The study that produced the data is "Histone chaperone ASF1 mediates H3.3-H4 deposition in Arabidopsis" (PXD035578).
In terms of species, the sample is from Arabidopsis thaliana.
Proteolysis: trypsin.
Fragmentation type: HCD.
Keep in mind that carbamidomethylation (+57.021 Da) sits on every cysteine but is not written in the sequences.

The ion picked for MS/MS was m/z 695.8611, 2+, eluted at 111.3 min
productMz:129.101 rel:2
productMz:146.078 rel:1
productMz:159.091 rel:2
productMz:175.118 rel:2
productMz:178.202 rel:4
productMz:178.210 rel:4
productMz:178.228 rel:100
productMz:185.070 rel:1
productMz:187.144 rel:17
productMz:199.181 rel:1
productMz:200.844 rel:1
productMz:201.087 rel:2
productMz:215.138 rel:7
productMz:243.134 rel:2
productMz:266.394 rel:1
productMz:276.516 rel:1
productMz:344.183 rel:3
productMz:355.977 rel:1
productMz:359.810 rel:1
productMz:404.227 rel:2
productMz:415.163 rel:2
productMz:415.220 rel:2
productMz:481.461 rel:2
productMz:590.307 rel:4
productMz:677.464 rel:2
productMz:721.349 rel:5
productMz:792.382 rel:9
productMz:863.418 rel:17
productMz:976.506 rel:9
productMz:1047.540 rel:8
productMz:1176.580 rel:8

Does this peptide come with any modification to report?
No modifications to list.

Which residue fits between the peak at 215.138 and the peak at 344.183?
The difference is 129.045, which corresponds to glutamate (E), residue mass 129.043.

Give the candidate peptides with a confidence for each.
TLEALAAMWQTR
Confidence in the match: near certain, 99%

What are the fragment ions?
159.091 → imm W
175.118 → y1
187.144 → a2
201.087 → int(EA)
215.138 → b2
243.134 → int(LE)
344.183 → b3
404.227 → y3
415.220 → b4
590.307 → y4
721.349 → y5
792.382 → y6
863.418 → y7
976.506 → y8
1047.540 → y9
1176.580 → y10